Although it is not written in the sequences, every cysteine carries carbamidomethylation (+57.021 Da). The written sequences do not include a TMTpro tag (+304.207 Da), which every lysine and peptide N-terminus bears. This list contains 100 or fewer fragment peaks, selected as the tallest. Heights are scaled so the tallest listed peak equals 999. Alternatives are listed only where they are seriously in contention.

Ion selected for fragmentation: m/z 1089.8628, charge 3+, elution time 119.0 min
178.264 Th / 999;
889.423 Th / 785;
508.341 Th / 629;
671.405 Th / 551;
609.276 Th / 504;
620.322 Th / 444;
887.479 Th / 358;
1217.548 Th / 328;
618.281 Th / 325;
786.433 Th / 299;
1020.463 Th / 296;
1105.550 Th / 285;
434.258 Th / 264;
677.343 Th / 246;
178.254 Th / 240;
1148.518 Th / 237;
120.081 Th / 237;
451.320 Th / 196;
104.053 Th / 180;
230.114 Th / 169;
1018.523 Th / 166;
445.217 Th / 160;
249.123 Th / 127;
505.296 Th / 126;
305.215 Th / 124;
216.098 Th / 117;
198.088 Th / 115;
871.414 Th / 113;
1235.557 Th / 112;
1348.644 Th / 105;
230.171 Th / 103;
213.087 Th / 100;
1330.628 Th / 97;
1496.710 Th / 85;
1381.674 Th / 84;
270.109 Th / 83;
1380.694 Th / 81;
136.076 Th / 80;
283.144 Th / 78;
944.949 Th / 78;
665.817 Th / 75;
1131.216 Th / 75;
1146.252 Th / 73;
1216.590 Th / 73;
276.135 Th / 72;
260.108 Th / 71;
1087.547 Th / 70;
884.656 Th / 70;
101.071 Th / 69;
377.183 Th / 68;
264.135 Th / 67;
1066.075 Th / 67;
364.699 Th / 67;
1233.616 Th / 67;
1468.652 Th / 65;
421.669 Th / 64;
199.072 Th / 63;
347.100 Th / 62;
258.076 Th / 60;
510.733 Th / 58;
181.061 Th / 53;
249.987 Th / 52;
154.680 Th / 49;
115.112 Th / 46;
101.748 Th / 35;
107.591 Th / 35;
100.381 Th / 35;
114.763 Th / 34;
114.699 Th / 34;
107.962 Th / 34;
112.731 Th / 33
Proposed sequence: Q(deam)ADGPDMQSLFTQYFQSMTDYGK
Match confidence: high
Other possibilities: none close
Chemical formula: C132[13C]14H217N29[15N]4O47S2
Theoretical neutral mass: 3266.5397 Da
Matched intensity: 65%
Cleavages seen: 17 of 22
Source protein: Apolipoprotein A-II (Apoa2, P09813)
Location: 24-46
Organism: Mus musculus
Observed mass: 3266.567 Da
Order not fixed by the main ion series: P5-D6, F11-F15
Explained peaks: 451.32 = y1 | 508.34 = y2 | 671.41 = y3 | 786.43 = y4 | 887.48 = y5 | 1018.52 = y6 | 1105.55 = y7 | 1233.62 = y8 | 434.26 = b1 | 505.30 = b2 | 620.32 = b3 | 677.34 = b4 | 889.42 = b6 | 1020.46 = b7 | 1148.52 = b8 | 1235.56 = b9 | 1348.64 = b10 | 1087.55 = y7-18 | 1216.59 = y8-17 | 871.41 = b6-18 | 1217.55 = b9-18 | 1330.63 = b10-18 | 198.09 = int. QS-18 | 213.09 = int. PD | 216.10 = int. QS | 230.11 = int. TQ | 249.12 = int. FT | 260.11 = int. MQ | 270.11 = int. DGP | 276.14 = int. FQ | 377.18 = int. FTQ | 101.07 = immonium Q | 104.05 = immonium M | 120.08 = immonium F | 136.08 = immonium Y | 305.22 = whole tag

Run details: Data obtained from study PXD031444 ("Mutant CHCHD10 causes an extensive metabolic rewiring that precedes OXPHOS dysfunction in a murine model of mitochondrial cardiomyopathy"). The sample is from Mus musculus. The sample: material: heart. The proteins underwent trypsin digestion. The measurements used Orbitrap Fusion Lumos as the mass spectrometer and HCD for fragmentation.